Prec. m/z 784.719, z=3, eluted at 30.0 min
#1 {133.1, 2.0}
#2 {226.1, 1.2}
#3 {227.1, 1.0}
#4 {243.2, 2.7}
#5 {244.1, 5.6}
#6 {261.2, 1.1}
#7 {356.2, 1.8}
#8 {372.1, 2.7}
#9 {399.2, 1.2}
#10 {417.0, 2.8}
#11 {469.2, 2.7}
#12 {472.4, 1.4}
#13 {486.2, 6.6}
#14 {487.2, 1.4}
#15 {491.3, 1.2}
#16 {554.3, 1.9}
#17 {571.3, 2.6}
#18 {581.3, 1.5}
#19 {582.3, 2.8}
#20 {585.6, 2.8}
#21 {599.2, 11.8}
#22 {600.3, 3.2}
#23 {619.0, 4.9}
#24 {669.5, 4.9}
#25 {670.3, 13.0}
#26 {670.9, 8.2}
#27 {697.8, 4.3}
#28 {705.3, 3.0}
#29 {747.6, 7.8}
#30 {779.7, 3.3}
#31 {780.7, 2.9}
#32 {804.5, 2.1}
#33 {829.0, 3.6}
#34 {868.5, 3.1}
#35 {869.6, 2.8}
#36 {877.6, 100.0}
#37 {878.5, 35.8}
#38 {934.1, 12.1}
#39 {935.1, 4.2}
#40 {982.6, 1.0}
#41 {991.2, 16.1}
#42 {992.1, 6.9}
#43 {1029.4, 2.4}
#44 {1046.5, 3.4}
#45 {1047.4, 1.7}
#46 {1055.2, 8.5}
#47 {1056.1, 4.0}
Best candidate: DQQNLPYGVTPASPSGHSQGRR
Match confidence: confident, 99%
Monoisotopic mass: 2351.1367 Da; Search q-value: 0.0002; Source protein: Serine/threonine-protein kinase MARK2 (Mark2, Q05512); Position in protein: 604-625; Precursor neutral mass: 2351.135 Da; Order not fixed by the main ion series: D1-Q2, G8-V9, P11-R22
Assigned peaks: 244.1 b(2)+ | 372.1 b(3)+ | 469.2 b(4)-NH3+ | 486.2 b(4)+ | 487.2 b(4)+ iso1 | 571.3 a(5)+ | 582.3 b(5)-NH3+ | 599.2 b(5)+ | 600.3 b(5)+ iso1 | 619.0 y(12)++ | 669.5 y(13)++ | 747.6 y(15)++ | 829.0 y(16)++ | 868.5 y(17)-H2O++ | 877.6 y(17)++ | 934.1 y(18)++ | 991.2 y(19)++ | 1055.2 y(20)++

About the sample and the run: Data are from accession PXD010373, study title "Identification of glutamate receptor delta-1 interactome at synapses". Taxon: Mus musculus. Recorded for this sample: strain: Swiss; material: brain synaptic membrane fraction; time: postnatal day 15; extract: immunoprecipitation, on-bead tryptic digest. Protein cleavage by trypsin. The instrument was Orbitrap Fusion Lumos, and the fragmentation method was HCD. Fragment tolerance: 0.5 m/z.